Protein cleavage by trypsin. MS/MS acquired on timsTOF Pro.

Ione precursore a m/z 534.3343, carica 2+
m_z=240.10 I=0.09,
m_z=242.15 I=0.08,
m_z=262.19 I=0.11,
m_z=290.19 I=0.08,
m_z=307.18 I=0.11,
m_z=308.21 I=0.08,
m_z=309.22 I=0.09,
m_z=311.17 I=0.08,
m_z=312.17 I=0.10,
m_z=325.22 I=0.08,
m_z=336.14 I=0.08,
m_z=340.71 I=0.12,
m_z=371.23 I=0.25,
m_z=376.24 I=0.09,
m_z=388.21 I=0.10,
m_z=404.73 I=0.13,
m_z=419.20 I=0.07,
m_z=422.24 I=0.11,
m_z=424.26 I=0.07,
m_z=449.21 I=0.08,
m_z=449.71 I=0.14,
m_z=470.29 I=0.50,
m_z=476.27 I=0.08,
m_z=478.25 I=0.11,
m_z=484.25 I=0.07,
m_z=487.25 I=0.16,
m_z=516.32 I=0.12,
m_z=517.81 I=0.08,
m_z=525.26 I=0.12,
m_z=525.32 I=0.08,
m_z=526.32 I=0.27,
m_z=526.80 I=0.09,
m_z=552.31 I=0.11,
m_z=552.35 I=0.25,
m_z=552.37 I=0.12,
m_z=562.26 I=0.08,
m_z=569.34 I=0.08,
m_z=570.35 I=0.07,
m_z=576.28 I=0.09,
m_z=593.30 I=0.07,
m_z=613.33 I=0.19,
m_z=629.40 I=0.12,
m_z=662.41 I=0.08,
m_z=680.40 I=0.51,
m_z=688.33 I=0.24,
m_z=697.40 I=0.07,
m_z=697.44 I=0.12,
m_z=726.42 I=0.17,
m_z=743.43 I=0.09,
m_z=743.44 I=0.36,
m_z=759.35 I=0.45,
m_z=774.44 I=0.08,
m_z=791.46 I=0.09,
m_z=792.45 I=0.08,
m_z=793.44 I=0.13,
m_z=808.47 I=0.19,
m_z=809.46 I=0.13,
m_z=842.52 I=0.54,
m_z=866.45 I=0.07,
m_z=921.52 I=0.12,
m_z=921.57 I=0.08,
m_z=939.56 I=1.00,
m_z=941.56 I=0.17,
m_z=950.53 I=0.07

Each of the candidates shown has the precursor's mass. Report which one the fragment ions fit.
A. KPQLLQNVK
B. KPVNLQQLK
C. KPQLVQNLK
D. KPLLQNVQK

Answer: B
b and y ions matched to peaks: 4 for A, 13 for B, 6 for C and 4 for D.

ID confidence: 99%
Ions assigned: 516.32 -> y4; 629.40 -> y5; 743.44 -> y6; 842.52 -> y7; 939.56 -> y8; 470.29 -> y8++; 325.22 -> b3; 552.35 -> b5; 680.40 -> b6; 340.71 -> b6++; 808.47 -> b7; 404.73 -> b7++; 921.57 -> b8; 371.23 -> y3-NH3; 726.42 -> y6-NH3; 422.24 -> b4-NH3; 662.41 -> b6-H2O; 791.46 -> b7-NH3; 525.32 -> p-H2O++; 242.15 -> int LQ; 311.17 -> int PVN; 484.25 -> int NLQQ; 552.31 -> int PVNLQ